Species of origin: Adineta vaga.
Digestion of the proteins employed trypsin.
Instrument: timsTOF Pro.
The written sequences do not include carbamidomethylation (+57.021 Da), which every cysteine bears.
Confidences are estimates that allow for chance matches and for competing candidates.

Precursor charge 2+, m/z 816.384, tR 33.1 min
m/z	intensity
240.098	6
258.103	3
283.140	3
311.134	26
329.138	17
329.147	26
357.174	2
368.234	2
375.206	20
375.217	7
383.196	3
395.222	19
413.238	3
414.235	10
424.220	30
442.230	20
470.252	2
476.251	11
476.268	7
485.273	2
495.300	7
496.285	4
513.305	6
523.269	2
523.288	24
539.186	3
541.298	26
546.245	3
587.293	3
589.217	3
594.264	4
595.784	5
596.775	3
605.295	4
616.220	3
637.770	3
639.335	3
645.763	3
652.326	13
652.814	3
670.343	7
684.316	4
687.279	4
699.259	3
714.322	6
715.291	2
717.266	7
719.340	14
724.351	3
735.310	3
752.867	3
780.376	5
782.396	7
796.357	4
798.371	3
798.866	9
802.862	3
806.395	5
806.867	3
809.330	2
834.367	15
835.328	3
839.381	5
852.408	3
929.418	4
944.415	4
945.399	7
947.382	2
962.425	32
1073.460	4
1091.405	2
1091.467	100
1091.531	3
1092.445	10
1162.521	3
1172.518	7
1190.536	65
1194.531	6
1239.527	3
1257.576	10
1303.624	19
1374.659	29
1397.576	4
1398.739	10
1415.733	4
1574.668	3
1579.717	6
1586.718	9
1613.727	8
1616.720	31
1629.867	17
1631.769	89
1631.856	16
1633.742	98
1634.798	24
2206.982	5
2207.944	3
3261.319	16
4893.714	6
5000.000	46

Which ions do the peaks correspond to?
y3 +PMK	375.21
y4 +T	476.25
y7 +END	834.37
y8 +Q	962.43
y9 +E	1091.47
y10 +V	1190.54
y11 +L	1303.62
y12 +A	1374.66
b3 +EQA	329.15
b4 +L	442.23
b5 +V	541.30
b6 +E	670.34
y8-H2O	944.42
y8-NH3	945.40
y9-H2O	1073.46
y10-H2O	1172.52
b2-H2O	240.10
b3-H2O	311.13
b4-H2O	424.22
b5-H2O	523.29
a4	414.24
a5	513.31
precursor	1631.77
internal VEQ	357.17
internal ALVE	413.24

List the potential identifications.
EQALVEQENDTPMK
Chance of being right: 99%
Alternatives: none in contention

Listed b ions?
b3, b4, b5 and b6.

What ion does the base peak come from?
The peak at m/z 1091.467 is assigned to y9, which represents the last 9 residues (EQENDTPMK), charge 1+.

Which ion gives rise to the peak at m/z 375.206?
The peak at m/z 375.206 is assigned to y3, which represents the last 3 residues (PMK), charge 1+.